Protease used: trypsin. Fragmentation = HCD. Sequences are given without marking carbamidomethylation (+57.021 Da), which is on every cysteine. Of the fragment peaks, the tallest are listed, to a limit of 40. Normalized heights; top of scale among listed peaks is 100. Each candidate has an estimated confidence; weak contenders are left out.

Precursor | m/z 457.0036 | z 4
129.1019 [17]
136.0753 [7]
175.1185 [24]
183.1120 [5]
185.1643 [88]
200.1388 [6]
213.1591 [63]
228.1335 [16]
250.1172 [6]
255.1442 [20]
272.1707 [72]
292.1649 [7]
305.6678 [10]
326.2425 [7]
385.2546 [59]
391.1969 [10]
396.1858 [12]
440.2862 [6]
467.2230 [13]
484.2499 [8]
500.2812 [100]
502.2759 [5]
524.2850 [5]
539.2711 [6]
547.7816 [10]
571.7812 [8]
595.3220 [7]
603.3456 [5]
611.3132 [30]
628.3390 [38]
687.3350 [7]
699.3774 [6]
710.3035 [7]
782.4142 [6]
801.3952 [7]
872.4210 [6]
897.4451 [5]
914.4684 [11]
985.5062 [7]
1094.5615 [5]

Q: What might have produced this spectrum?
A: LVLNYKPPSNAQDLPR
How sure: 99%

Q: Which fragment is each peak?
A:
m/z 136.0753: Imm-Y
m/z 175.1185: y1
m/z 185.1643: a2
m/z 200.1388: internal LN-CO
m/z 213.1591: b2
m/z 228.1335: internal LN
m/z 255.1442: y2-NH3
m/z 272.1707: y2
m/z 292.1649: internal YK
m/z 305.6678: y5-H2O^2
m/z 326.2425: b3
m/z 385.2546: y3
m/z 391.1969: internal LNY
m/z 396.1858: internal PPSN
m/z 440.2862: b4
m/z 467.2230: internal PPSNA
m/z 500.2812: y4
m/z 539.2711: y10-NH3^2
m/z 547.7816: y10^2
m/z 603.3456: b5
m/z 611.3132: y5-NH3
m/z 628.3390: y5
m/z 699.3774: y6
m/z 1094.5615: y10

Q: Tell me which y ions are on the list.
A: y1, y2, y3, y4, y5, y6 and y10.

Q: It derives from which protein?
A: Ubiquitin carboxyl-terminal hydrolase 25 (USP25, Q9UHP3), residues 196 to 211.

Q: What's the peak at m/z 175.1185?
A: m/z 175.1185 is assigned as y1, that is, the last residue (R), charge 1+.